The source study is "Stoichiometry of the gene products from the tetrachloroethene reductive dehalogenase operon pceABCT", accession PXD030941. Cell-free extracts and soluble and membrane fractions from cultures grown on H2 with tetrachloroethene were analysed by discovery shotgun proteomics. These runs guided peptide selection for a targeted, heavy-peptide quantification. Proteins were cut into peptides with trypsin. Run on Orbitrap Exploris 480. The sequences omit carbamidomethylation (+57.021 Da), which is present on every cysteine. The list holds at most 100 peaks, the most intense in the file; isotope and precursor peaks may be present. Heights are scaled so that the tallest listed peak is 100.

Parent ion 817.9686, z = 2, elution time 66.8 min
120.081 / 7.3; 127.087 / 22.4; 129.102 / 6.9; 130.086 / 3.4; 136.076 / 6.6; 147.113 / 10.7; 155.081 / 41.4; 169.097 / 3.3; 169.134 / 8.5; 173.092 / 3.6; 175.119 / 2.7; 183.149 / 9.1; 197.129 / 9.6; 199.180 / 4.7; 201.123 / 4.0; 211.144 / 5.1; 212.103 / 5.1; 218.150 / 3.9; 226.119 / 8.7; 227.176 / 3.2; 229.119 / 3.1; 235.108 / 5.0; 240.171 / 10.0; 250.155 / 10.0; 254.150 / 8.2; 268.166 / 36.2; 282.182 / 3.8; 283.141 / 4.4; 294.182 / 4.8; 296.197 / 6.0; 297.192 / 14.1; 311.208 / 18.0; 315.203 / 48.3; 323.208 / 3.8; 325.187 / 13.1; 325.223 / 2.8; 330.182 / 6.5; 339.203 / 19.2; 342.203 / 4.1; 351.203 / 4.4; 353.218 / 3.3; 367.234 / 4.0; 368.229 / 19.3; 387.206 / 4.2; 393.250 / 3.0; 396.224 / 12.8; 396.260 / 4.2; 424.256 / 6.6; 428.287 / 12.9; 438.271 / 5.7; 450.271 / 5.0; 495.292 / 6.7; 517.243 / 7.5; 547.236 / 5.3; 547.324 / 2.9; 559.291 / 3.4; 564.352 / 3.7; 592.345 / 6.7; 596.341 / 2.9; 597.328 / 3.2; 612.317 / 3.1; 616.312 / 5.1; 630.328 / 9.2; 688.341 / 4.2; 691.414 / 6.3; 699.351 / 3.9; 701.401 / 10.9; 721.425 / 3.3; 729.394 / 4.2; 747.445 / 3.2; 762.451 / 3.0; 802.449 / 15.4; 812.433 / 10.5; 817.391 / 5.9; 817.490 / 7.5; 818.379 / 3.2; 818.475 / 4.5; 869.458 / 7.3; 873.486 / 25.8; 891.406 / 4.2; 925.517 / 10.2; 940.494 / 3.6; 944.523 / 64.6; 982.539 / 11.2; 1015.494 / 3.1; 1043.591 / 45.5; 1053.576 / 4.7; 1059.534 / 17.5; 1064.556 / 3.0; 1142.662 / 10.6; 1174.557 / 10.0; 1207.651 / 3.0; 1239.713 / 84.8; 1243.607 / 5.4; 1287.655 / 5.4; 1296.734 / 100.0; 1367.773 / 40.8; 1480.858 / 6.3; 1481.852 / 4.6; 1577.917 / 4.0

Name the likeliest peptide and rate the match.
GPLAGPVVAATCILPAK (confidence 0.99)

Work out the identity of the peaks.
[(1296.734, "y13"), (1239.713, "y12"), (944.523, "y9"), (315.203, "y3"), (1043.591, "y10"), (155.081, "b2"), (1367.773, "y14"), (268.166, "b3"), (873.486, "y8"), (127.087, "a2"), (368.229, "a5"), (339.203, "b4"), (311.208, "a4"), (802.449, "y7"), (297.192, "y3-H2O"), (325.187, "internal AGPV"), (428.287, "y4"), (396.224, "b5"), (701.401, "y6"), (147.113, "y1"), (1142.662, "y11"), (250.155, "b3-H2O"), (240.171, "a3"), (197.129, "internal PV"), (183.149, "internal PL-CO"), (226.119, "internal AGP"), (169.134, "internal PV-CO"), (254.150, "internal GPV"), (129.102, "y1-H2O"), (592.345, "b7"), (1480.858, "y15"), (691.414, "b8"), (296.197, "internal PVV"), (438.271, "internal PVVAA"), (211.144, "internal PL"), (199.180, "internal IL-CO"), (1481.852, "y15 isotope"), (387.206, "internal CIL"), (201.123, "y2-NH3"), (367.234, "internal PVVA"), (1577.917, "y16"), (218.150, "y2"), (282.182, "internal PLA"), (564.352, "a7"), (173.092, "internal AT"), (130.086, "y1-NH3"), (169.097, "internal PA"), (353.218, "internal GPVV"), (227.176, "internal IL"), (762.451, "b9"), (1207.651, "b13")]

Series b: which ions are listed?
b2, b3, b4, b5, b7, b8, b9 and b13.

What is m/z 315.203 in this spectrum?
At m/z 315.203 the ion is y3, which denotes the last 3 residues (PAK), charge 1+.

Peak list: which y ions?
y1, y2, y3, y4, y6, y7, y8, y9, y10, y11, y12, y13, y14, y15 and y16.